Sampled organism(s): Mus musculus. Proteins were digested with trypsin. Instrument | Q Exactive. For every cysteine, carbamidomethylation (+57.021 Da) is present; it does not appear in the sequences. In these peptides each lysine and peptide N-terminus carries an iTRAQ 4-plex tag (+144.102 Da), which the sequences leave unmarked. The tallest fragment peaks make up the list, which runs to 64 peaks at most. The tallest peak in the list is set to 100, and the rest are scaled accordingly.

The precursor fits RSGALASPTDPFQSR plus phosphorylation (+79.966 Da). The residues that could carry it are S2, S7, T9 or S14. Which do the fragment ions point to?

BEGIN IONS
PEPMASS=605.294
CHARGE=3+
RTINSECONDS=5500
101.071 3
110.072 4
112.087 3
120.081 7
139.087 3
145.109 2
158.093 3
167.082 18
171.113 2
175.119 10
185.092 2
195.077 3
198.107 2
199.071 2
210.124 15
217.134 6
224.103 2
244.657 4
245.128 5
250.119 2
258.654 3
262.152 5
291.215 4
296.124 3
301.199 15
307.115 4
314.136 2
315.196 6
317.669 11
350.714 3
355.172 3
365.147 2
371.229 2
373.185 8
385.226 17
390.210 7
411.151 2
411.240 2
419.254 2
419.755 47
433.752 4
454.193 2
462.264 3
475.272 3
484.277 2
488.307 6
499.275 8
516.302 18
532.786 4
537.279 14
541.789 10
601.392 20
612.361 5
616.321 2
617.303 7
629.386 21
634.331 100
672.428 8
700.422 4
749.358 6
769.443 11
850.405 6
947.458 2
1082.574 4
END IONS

When tested against y7+ at 850.405 and y8+ at 947.458, the placement at S7 holds and the placement at T9 does not. Looking at b5++ at 315.196, b4+ at 516.302 and b5+ at 629.386, the match is with S7, not with S2. y5++ at 317.669, y4+ at 537.279 and y5+ at 634.331 can be matched with the modification on S7, but not with it on S14. The modified site is S7, giving RSGALAS[Phospho]PTDPFQSR.

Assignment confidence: 99%
Fragment assignments: 175.119 y1+ +R, 262.152 y2+ +S, 390.210 y3+ +Q, 537.279 y4+ +F, 634.331 y5+ +P, 317.669 y5++, 749.358 y6+ +D, 850.405 y7+ +T, 947.458 y8+ +P, 516.302 b4+, 258.654 b4++, 629.386 b5+ +L, 315.196 b5++, 700.422 b6+ +A, 350.714 b6++, 158.093 y1-NH3+, 373.185 y3-NH3+, 616.321 y5-H2O+, 617.303 y5-NH3+, 499.275 b4-NH3+, 612.361 b5-NH3+, 769.443 b7-H3PO4+, 385.226 b7-H3PO4++, 433.752 b8-H3PO4++, 484.277 b9-H3PO4++, 1082.574 b10-H3PO4+, 541.789 b10-H3PO4++, 488.307 a4+, 601.392 a5+, 672.428 a6+, 217.134 int(PF-CO), 245.128 int(PF), 296.124 int(PTD-H2O), 314.136 int(PTD), 101.071 imm Q, 112.087 imm R-NH3, 120.081 imm F, 145.109 intact tag